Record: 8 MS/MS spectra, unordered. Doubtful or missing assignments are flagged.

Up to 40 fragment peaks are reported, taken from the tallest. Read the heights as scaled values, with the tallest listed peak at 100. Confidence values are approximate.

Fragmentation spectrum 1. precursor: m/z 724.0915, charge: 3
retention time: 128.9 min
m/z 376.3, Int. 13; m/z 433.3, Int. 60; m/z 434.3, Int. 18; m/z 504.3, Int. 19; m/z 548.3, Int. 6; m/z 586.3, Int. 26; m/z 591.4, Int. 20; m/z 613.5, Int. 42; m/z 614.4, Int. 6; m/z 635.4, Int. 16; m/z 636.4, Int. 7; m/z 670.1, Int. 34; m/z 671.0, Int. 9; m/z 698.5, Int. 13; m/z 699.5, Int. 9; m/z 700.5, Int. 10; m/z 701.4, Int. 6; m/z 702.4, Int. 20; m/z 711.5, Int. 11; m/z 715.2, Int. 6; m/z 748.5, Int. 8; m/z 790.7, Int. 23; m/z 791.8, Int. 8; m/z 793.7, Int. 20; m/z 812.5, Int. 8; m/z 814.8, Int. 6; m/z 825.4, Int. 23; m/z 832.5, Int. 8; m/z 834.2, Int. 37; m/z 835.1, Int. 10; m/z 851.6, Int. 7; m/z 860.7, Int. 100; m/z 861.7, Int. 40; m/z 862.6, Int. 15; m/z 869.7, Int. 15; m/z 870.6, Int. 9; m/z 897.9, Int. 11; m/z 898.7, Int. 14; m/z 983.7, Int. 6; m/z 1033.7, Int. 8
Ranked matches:
1. [TMT6plex]-LQQVN[Deamidated]GLGQGLIQSAGK[TMT6plex] | high
2. [TMT6plex]-LQQ[Deamidated]VNGLGQGLIQSAGK[TMT6plex] | very low
3. [TMT6plex]-LQ[Deamidated]QVNGLGQGLIQSAGK[TMT6plex] | very low
The peaks do not settle the modification site.
Taxon: Homo sapiens | Observed mass: 2169.253 Da | Order not shown by the fragments: L1-V4, N5-L7, G8-G10, I12-Q13
Annotation (top candidate): 376.3 [y1], 433.3 [y2], 434.3 [y2 M+1], 504.3 [y3], 591.4 [y4], 613.5 [b10++], 670.1 [b11++], 698.5 [b4], 702.4 [y5-NH3], 790.7 [b13++], 832.5 [y6], 834.2 [b14++], 860.7 [b15-H2O++], 869.7 [b15++], 897.9 [b16++], 983.7 [b7]

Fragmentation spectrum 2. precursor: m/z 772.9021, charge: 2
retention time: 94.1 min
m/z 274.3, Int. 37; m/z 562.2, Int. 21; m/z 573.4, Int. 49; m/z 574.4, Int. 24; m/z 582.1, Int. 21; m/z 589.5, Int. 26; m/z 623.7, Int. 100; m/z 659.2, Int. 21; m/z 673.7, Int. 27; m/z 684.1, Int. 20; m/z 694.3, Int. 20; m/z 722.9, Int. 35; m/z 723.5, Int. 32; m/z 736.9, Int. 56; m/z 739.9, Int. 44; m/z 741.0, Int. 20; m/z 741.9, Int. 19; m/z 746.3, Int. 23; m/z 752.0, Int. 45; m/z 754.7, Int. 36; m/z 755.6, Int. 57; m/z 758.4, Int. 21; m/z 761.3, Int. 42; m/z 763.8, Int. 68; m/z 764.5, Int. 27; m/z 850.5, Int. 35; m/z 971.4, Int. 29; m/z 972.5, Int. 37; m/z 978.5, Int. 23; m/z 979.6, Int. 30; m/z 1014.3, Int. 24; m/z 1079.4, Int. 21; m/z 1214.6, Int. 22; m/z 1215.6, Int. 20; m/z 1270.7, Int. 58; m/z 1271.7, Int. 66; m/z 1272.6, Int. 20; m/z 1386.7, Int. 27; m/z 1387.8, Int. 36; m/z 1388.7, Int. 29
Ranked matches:
1. [TMT6plex]-TLEYNQYEVR with an M+1 precursor | very high
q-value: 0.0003 | Taxon: Homo sapiens | Observed mass: 1543.790 Da (M+1 peak) | Order not shown by the fragments: T1-E3, Y4-N5, Y7-E8, V9-R10
Annotation: 274.3 [y2], 573.4 [b3], 574.4 [b3 M+1], 694.3 [y5], 763.8 [precursor-H2O++], 850.5 [b5], 971.4 [y7], 978.5 [b6], 1270.7 [b8]

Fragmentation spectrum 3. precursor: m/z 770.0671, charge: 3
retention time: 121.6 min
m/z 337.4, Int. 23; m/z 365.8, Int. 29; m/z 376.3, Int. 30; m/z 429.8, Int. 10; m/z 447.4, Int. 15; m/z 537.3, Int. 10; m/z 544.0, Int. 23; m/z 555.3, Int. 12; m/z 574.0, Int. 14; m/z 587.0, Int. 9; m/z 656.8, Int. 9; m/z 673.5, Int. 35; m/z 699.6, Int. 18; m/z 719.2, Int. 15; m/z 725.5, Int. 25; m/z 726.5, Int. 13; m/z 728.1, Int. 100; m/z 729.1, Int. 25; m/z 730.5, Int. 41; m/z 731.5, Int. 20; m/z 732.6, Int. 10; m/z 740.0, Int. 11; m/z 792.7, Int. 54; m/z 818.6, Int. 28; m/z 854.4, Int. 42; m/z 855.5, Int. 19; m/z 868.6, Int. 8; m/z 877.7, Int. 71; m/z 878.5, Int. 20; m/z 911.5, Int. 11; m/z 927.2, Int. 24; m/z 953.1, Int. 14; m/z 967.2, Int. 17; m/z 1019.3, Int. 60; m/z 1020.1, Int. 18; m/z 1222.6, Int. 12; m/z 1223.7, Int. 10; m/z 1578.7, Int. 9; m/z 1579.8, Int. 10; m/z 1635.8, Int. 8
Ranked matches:
1. GDVPSVGLEGPDVDLQGPEAK[TMT6plex] | very high
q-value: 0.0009 | Taxon: Homo sapiens | Observed mass: 2307.179 Da | Order not shown by the fragments: G1-V3, P4-S5, G7-L8, P11-V13, D14-L15, P18-E19
Annotation: 337.4 [y4++], 365.8 [y5++], 376.3 [y1], 429.8 [y6++], 447.4 [y2], 537.3 [b6-H2O], 544.0 [y8++], 555.3 [b6], 673.5 [y4], 699.6 [y11++], 719.2 [y12-H2O++], 725.5 [b8], 726.5 [b8 M+1], 728.1 [y12++], 730.5 [y5], 731.5 [y5 M+1], 792.7 [y13++], 818.6 [b17++], 854.4 [b9], 855.5 [b9 M+1], 868.6 [y15-H2O++], 877.7 [y15++], 911.5 [b10], 927.2 [y16++], 967.2 [b20++], 1019.3 [y18++], 1222.6 [b13], 1223.7 [b13 M+1], 1578.7 [b16], 1579.8 [b16 M+1], 1635.8 [b17]

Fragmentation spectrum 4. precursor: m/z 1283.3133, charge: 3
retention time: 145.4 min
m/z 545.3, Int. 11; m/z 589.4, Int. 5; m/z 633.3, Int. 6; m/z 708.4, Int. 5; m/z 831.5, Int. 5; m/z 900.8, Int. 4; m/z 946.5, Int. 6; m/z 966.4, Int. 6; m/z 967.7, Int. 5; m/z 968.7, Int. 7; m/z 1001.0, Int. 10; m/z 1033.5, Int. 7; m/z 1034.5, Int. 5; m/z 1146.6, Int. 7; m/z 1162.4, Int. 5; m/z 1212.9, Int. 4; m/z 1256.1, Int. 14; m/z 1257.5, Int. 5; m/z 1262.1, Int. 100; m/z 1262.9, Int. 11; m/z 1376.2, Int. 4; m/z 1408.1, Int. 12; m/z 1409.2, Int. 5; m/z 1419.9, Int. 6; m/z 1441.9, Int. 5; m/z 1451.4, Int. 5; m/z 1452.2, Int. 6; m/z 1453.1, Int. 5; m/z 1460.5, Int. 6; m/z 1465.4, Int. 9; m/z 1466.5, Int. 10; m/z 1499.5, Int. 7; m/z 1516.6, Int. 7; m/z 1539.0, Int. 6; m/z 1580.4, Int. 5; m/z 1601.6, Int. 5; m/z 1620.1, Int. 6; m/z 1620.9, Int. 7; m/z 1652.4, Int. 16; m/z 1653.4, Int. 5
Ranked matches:
1. [TMT6plex]-AEDYPIDLYYLM[Oxidation]DLSYSMK[TMT6plex]DDLENVK[TMT6plex] with an M+1 precursor | moderate
2. [TMT6plex]-AEDYPIDLYYLMDLSYSM[Oxidation]K[TMT6plex]DDLENVK[TMT6plex] with an M+1 precursor | very low
The peaks do not settle the modification site.
Taxon: Homo sapiens | Observed mass: 3846.918 Da (M+1 peak)
Annotation (top candidate): 545.3 [b3], 589.4 [y3], 708.4 [b4], 831.5 [y5], 946.5 [y6], 1001.0 [y13++], 1033.5 [b7], 1034.5 [b7 M+1], 1146.6 [b8], 1408.1 [y19++], 1451.4 [b20++], 1465.4 [y20++], 1620.9 [b23-H2O++]

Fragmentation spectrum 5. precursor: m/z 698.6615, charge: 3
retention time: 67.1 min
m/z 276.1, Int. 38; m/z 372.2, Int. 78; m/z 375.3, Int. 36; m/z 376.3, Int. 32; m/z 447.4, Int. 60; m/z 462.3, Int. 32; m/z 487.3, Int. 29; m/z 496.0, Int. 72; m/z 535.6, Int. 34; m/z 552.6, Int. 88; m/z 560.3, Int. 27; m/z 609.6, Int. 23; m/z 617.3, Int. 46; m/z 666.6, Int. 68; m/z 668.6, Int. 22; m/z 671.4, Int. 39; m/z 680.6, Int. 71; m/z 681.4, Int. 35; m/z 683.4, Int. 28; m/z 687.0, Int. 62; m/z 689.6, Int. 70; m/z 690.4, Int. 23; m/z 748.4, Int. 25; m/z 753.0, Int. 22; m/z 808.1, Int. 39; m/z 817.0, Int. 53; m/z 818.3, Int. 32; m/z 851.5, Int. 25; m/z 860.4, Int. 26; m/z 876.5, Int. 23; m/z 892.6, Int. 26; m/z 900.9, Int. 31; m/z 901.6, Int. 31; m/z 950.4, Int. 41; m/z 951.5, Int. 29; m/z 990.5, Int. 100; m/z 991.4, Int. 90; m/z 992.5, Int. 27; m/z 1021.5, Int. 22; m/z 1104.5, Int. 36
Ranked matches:
1. [TMT6plex]-SQGDMQDLN[Deamidated]GNNQSVTR | moderate
2. [TMT6plex]-SQGDMQDLNGN[Deamidated]NQSVTR | very low
3. [TMT6plex]-SQGDMQDLNGNN[Deamidated]QSVTR | very low
The peaks do not settle the modification site.
Taxon: Homo sapiens | Observed mass: 2092.963 Da
Annotation (top candidate): 276.1 [y2], 375.3 [y3], 462.3 [y4], 496.0 [y9++], 552.6 [y10++], 617.3 [b4], 687.0 [b11-H2O++], 748.4 [b5], 753.0 [b12++], 808.1 [b13-H2O++], 817.0 [b13++], 818.3 [y7], 851.5 [b14-H2O++], 860.4 [b14++], 876.5 [b6], 990.5 [y9], 1104.5 [b8]

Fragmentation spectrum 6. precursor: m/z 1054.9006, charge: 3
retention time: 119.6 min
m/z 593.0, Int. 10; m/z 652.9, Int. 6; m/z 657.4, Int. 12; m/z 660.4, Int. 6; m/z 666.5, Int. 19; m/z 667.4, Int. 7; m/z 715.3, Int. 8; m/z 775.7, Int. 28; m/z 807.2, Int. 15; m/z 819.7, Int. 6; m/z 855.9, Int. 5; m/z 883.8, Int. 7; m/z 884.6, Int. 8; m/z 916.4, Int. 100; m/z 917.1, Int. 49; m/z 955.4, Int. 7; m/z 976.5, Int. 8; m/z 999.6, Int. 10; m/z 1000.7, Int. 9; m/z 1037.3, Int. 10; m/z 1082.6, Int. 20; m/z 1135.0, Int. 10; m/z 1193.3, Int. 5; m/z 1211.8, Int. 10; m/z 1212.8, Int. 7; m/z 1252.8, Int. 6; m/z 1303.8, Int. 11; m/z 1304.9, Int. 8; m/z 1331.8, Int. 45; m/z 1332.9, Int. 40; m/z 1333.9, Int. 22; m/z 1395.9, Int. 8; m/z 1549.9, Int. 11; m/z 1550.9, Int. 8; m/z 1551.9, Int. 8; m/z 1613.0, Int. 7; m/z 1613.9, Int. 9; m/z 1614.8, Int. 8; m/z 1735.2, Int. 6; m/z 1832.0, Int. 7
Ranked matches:
1. [TMT6plex]-LRPQSAQ[Deamidated]SSFPPSPGPSPDVQLATLAQR | very low
2. [TMT6plex]-LRPQ[Deamidated]SAQSSFPPSPGPSPDVQLATLAQR | very low
The peaks do not settle the modification site.
Observed mass: 3161.680 Da
Annotation (top candidate): 775.7 [y15++], 855.9 [b14++], 884.6 [b15++], 916.4 [y18++], 976.5 [b17++], 999.6 [y9], 1082.6 [b19++], 1211.8 [y11], 1212.8 [y11 M+1], 1252.8 [b22++], 1395.9 [y13], 1549.9 [y15], 1550.9 [y15 M+1], 1613.9 [b13], 1614.8 [b13 M+1]

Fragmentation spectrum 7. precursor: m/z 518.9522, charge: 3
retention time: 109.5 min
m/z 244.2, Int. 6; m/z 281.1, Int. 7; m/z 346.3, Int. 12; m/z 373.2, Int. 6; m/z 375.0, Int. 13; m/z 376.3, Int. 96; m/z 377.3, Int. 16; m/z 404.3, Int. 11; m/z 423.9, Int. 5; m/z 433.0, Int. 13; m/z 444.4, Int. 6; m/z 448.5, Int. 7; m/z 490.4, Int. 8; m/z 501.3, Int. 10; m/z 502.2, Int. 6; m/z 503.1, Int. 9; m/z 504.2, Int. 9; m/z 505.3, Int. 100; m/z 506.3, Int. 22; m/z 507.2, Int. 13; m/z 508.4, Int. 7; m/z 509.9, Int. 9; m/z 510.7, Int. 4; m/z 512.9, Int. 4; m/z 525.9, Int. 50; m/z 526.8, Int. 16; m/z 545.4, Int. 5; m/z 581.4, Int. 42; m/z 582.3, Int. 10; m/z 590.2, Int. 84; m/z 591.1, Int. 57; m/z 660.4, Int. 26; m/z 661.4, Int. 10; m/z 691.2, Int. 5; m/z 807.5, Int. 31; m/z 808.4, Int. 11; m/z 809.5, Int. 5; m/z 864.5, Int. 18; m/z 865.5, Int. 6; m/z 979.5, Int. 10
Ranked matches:
1. [TMT6plex]-LTTDFGN[Deamidated]AEK[TMT6plex] | very high
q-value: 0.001 | Taxon: Homo sapiens | Observed mass: 1553.835 Da | Order not shown by the fragments: L1-T2
Annotation: 346.3 [y4++], 375.0 [y5++], 376.3 [y1], 377.3 [y1 M+1], 404.3 [b5++], 423.9 [b6-H2O++], 433.0 [b6++], 444.4 [b2], 448.5 [y6++], 490.4 [b7++], 505.3 [y2], 506.3 [y2 M+1], 512.9 [precursor-H2O+++], 525.9 [b8++], 545.4 [b3], 581.4 [b9-H2O++], 590.2 [b9++], 660.4 [b4], 661.4 [b4 M+1], 807.5 [b5], 808.4 [b5 M+1], 864.5 [b6], 865.5 [b6 M+1], 979.5 [b7]

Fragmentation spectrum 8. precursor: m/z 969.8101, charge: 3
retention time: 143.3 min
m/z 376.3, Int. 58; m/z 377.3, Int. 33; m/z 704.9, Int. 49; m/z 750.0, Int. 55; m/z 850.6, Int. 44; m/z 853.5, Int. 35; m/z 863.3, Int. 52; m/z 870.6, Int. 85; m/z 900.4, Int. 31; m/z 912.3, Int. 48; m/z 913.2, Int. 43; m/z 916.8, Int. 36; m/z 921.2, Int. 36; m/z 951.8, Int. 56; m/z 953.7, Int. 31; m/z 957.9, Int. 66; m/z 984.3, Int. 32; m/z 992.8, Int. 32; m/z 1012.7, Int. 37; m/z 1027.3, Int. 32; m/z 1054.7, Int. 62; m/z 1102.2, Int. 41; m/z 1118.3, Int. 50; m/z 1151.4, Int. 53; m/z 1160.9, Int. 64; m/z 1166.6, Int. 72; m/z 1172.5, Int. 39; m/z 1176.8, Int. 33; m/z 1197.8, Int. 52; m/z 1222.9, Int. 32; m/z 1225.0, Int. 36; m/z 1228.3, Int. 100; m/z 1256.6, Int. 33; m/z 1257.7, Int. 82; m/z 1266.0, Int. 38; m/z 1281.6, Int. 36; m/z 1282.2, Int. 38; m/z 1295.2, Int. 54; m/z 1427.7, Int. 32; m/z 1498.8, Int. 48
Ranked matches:
1. [TMT6plex]-DSFIGTPYWMAPEVVMC[Carbamidomethyl]ETSK[TMT6plex] with an M+1 precursor | high
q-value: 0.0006 | Taxon: Homo sapiens | Observed mass: 2906.408 Da (M+1 peak) | Order not shown by the fragments: S2-T6, P7-M10, P12-E13, C17-E18
Annotation: 376.3 [y1], 704.9 [y10++], 750.0 [b11++], 850.6 [b6], 853.5 [y5], 863.3 [b13++], 984.3 [y6], 1172.5 [b18++], 1222.9 [b19++], 1266.0 [b20++], 1281.6 [y20++], 1427.7 [b10], 1498.8 [b11]

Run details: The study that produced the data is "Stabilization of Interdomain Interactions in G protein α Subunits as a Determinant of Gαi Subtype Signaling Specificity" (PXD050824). The material is from Homo sapiens. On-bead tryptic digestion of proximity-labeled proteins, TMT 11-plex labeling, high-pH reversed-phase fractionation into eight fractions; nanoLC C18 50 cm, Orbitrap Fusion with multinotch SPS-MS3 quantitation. The digest was prepared with trypsin. The instrument was Orbitrap Fusion, and the fragmentation method was CID. Low-resolution MS/MS; allow 0.5 m/z on fragment masses.